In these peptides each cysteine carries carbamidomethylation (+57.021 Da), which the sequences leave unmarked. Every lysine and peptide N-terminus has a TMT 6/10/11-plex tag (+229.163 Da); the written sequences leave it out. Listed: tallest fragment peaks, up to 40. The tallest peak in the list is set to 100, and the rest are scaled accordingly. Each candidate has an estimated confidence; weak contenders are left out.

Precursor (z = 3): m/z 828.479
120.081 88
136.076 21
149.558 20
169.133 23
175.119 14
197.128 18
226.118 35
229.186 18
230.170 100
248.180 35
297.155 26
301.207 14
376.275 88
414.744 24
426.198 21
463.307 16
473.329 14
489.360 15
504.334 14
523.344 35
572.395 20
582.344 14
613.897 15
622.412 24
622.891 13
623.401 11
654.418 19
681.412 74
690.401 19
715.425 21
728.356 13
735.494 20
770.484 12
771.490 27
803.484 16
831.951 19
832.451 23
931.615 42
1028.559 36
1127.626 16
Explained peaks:
376.275: y1 +K
523.344: y2 +F
622.412: y3 +V
735.494: y4 +L
931.615: y6 +PV
301.207: b1 +A
582.344: b4 +PPS
681.412: b5 +V
1028.559: b8 +FAE
1127.626: b9 +V
169.133: internal VP-CO
197.128: internal VP
226.118: internal QP
297.155: internal AQP
426.198: internal PQ[Deamidated]AQ
120.081: Imm-F
230.170: whole tag
Shortlist:
- APPSVFAEVPQ[Deamidated]AQPVLVFK (confidence 50%)
- APPSVFAEVPQAQ[Deamidated]PVLVFK (confidence 40%)
Precursor neutral mass: 2482.415 Da

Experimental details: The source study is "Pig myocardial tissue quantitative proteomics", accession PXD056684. Organism(s): Sus scrofa domesticus. The sample: strain: Large White; material: myocardial tissue. Digestion of the proteins employed trypsin. The peptide ions were fragmented by HCD; the mass spectrometer was Orbitrap Fusion.